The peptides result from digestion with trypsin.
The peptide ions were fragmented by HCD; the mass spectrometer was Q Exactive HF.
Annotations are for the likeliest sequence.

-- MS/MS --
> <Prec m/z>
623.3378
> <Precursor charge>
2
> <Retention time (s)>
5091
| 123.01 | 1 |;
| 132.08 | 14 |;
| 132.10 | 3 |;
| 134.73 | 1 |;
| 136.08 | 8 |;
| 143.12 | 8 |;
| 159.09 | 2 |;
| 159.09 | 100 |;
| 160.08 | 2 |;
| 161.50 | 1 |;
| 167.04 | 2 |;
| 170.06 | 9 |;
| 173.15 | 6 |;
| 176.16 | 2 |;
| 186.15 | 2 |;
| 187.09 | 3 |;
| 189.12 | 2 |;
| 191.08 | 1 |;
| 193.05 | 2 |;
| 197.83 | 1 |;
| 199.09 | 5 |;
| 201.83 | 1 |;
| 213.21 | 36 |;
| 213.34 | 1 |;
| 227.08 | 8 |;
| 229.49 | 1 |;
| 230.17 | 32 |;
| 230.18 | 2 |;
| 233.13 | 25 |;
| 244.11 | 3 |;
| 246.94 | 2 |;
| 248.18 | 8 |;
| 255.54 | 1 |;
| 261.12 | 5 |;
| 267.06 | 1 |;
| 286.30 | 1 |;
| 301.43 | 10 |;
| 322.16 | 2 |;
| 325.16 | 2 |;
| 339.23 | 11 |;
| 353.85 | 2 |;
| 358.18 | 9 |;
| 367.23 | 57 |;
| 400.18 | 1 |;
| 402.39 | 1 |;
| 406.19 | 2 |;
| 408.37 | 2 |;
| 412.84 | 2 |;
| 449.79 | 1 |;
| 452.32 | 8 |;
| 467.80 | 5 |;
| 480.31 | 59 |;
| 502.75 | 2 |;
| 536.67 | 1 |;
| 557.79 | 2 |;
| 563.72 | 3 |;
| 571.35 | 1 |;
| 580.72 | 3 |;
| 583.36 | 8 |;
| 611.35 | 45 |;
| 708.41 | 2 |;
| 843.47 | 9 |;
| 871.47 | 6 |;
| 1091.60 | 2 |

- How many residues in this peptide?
  The peptide has 8 residues.

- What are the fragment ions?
  132.10 y1 +I
189.12 y2 +G
367.23 b1 +[TMT6plex]-H
480.31 b2 +L
611.35 b3 +M
708.41 b4 +P
871.47 b5 +Y
557.79 b7^2 +WG
339.23 a1
452.32 a2
583.36 a3
843.47 a5
233.13 int PY-28
244.11 int WG
261.12 int PY
136.08 Y immonium
159.09 W immonium
230.17 tag ion

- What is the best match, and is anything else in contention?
  [TMT6plex]-HLMPYWGI
Chance of being right: 99%

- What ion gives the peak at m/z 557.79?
  The peak at m/z 557.79 comes from b7^2, that is, the first 7 residues (HLMPYWG), charge 2+.

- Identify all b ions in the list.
  b1, b2, b3, b4, b5 and b7.

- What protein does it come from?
  Dual specificity protein phosphatase 14 (Dusp14, Q9JLY7), residues 191 to 198.